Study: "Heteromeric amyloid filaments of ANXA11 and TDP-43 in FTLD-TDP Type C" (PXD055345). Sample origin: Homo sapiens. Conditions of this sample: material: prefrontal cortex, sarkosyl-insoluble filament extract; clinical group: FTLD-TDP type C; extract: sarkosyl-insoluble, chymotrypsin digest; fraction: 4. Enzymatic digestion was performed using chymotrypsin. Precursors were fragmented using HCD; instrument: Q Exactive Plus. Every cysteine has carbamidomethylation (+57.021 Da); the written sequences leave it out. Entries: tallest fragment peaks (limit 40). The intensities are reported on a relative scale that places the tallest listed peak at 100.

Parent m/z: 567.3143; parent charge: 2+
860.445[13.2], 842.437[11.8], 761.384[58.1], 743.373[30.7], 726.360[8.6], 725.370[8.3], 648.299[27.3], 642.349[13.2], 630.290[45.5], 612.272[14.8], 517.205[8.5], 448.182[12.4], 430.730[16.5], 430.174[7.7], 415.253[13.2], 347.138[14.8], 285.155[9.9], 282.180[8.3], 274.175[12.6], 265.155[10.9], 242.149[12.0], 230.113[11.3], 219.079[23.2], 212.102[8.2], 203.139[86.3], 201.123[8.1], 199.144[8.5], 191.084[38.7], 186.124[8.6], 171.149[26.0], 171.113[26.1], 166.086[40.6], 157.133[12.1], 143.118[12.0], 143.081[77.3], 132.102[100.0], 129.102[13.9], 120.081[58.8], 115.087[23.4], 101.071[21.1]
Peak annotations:
y1 132.10
y2 203.14
y3 274.18
b2 219.08
b3 347.14
b4 448.18
b6 648.30
b7 761.38
b8 860.45
b4-H2O 430.17
b5-H2O 517.21
b6-H2O 630.29
b7-H2O 743.37
b8-H2O 842.44
a2 191.08
int. AA-CO 115.09
int. AA 143.08
int. VA-CO 143.12
int. VA 171.11
int. SL 201.12
int. QT-H2O 212.10
int. QT 230.11
int. VAA 242.15
int. TSLI 415.25
imm Q 101.07
Interpretation: SMQTSLIVAAL - almost certain
Modified residues: none
Share of listed intensity explained: 73%
Backbone bonds with an ion: 8 of 10
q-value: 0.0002
Species: Homo sapiens